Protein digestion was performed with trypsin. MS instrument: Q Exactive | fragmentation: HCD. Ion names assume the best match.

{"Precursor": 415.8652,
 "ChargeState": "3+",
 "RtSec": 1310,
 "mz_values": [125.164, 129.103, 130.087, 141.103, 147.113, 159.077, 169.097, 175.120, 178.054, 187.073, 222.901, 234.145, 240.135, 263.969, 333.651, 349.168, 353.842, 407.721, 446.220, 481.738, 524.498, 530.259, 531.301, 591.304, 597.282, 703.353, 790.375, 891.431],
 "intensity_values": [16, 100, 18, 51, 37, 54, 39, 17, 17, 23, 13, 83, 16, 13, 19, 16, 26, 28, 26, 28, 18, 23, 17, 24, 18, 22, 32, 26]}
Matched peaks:
| m/z | ion |
|---|---|
| 147.11 | y_1 +K |
| 531.30 | y_4 +NNR |
| 703.35 | y_6 +GD |
| 790.38 | y_7 +S |
| 891.43 | y_8 +T |
| 446.22 | y_8^2 |
| 481.74 | y_9^2 +A |
| 530.26 | y_10^2 +P |
| 353.84 | y_10^3 |
| 187.07 | b_2 +DA |
| 129.10 | y_1-18 |
| 130.09 | y_1-17 |
| 159.08 | a_2 |
| 240.14 | int. APA |
Likeliest peptide: DAPATSGDNNRK (prob. 99%)
Chemical formula: C48H80N18O21; Calculated monoisotopic mass: 1244.5745 Da; Mass error: -0.6 ppm; Intensity explained: 55%; Bond coverage: 7 of 11; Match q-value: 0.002; Observed mass: 1244.574 Da; Peptide ends: one end was not made by the enzyme; Order not fixed by the main ion series: D1-A2, G7-D8, N9-R11